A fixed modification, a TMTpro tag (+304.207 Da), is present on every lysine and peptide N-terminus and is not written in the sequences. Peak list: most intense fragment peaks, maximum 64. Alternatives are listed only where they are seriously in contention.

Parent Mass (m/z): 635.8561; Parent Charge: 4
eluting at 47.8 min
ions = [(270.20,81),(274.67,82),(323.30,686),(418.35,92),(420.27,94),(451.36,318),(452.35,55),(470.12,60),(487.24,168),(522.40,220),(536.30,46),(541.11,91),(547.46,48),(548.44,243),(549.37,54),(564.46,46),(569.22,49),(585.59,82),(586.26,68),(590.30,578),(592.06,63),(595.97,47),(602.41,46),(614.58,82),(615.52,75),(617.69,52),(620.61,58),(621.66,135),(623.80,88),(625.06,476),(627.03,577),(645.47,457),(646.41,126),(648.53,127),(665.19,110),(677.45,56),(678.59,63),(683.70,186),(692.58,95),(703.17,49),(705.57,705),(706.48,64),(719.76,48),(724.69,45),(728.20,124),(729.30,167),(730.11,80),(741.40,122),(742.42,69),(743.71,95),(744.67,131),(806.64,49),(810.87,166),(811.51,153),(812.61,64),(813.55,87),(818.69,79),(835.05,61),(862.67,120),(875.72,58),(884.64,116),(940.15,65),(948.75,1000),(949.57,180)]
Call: SPAGSIVHELNPNFQPPK
P(correct): 99%
Monoisotopic mass: 2539.4044 Da | Precursor mass error: -3.6 ppm | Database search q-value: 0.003 | Observed mass: 2539.395 Da | Residues whose order the peaks leave open: S1-I6, V7-H8, P12-N13
Peak identities: 451.36 -> y1+ | 548.44 -> y2+ | 645.47 -> y3+ | 323.30 -> y3++ | 744.67 -> y10++ | 862.67 -> y12++ | 592.06 -> b9++ | 648.53 -> b10++ | 705.57 -> b11++ | 810.87 -> b13++ | 884.64 -> b14++ | 948.75 -> b15++ | 452.35 -> y1+ iso1 | 549.37 -> y2+ iso1 | 646.41 -> y3+ iso1

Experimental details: Sample organism: Homo sapiens. Sample conditions: strain: HEK293T; material: cultured cells; extract: AHA-labelled newly synthesized proteins, streptavidin enrichment. Digestion of the proteins employed trypsin. Spectra were acquired by CID fragmentation; the instrument was Orbitrap Fusion Lumos. Expect fragment mass errors of up to 0.5 m/z.